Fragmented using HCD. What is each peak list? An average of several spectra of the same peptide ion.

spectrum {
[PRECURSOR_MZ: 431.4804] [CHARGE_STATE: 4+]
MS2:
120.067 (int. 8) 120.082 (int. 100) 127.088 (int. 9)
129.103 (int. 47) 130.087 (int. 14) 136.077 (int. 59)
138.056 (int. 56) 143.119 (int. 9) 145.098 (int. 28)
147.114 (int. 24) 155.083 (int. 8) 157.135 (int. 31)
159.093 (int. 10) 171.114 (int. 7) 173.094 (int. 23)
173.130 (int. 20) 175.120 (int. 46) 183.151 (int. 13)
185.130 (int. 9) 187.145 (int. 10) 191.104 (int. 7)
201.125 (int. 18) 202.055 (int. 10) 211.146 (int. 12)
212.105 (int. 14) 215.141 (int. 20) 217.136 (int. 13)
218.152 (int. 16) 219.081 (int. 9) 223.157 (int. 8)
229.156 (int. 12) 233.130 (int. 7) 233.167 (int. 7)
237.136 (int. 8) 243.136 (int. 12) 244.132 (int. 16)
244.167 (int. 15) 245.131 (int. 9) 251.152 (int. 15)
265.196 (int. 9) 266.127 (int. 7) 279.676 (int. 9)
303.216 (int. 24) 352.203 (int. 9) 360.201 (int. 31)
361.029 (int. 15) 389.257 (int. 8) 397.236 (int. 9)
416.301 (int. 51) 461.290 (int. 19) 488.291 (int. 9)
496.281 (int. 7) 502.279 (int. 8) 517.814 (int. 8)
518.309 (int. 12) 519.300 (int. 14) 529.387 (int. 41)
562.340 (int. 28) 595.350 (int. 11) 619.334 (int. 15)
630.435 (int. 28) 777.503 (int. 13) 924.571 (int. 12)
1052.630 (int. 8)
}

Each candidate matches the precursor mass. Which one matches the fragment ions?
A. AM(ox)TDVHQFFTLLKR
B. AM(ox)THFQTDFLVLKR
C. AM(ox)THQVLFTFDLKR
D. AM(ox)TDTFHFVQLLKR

Candidate A: AM(ox)TDVHQFFTLLKR. Matching the b and y ions to the spectrum gives 14 for A, 6 for B, 5 for C and 7 for D.

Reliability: 0.99
Peaks accounted for:
Imm-F 120.082
b2-64 155.083
y1 175.120
b2 219.081
y4^2 265.196
y2 303.216
y6^2 389.257
y9^3 397.236
y3 416.301
y12^3 502.279
y8-18^2 517.814
y8-17^2 518.309
y4 529.387
y9^2 595.350
y5 630.435
y6 777.503
y7 924.571
y8 1052.630